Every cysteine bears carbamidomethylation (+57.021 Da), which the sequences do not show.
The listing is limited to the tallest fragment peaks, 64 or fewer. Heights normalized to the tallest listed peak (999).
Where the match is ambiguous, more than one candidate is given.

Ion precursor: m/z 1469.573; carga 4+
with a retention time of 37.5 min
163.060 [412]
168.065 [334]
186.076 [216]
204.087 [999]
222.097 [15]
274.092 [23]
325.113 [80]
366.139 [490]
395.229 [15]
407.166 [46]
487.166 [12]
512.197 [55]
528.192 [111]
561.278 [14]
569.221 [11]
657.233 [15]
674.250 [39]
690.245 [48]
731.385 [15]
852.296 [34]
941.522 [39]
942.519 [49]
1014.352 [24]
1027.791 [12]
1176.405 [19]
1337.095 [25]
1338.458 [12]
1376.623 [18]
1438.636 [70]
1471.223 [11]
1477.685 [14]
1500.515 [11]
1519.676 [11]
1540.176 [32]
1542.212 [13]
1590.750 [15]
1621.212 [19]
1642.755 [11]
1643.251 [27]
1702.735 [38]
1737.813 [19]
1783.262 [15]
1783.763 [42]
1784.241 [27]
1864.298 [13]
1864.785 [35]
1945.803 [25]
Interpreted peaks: none made
Candidate: no confident match
Measured neutral mass: 5874.263 Da

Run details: Protein cleavage by trypsin. MS2 fragmentation method: HCD.